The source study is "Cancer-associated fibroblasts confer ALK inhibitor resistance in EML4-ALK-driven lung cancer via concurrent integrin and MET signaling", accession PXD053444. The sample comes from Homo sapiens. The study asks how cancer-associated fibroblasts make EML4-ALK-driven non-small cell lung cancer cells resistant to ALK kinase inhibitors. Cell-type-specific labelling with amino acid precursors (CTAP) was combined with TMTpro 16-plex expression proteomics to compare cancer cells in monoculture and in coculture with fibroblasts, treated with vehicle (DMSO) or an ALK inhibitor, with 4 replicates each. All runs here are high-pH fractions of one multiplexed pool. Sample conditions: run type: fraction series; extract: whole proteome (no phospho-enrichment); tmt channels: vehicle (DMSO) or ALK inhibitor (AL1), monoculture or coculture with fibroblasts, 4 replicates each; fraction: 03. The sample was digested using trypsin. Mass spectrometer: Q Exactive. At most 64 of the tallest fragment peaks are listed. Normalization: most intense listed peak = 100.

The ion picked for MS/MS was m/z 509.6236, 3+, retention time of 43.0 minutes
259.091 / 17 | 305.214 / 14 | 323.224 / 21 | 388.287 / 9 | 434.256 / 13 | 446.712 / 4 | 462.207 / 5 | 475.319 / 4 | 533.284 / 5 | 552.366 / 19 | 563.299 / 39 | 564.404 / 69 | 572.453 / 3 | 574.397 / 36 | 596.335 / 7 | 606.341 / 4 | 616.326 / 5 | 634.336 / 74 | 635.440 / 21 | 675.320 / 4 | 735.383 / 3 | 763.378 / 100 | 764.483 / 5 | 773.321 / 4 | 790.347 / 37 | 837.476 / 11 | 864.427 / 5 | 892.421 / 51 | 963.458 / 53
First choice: [+304.2071]-EEAEEALK[+304.2071]
Probability: 99%
Other possibilities: none
PTMs: a TMTpro tag on the N-terminus and a TMTpro tag on K8; Elemental formula: C54[13C]14H113N11[15N]4O23; Matched intensity: 74%; Bonds covered: 6 of 7; Protein's organism: Homo sapiens; Measured neutral mass: 1525.849 Da
Fragment matches: 564.404 y2, 635.440 y3, 764.483 y4, 434.256 b1, 563.299 b2, 634.336 b3, 763.378 b4, 892.421 b5, 963.458 b6, 616.326 b3-H2O, 606.341 a3, 735.383 a4, 864.427 a5, 259.091 int EE, 305.214 whole tag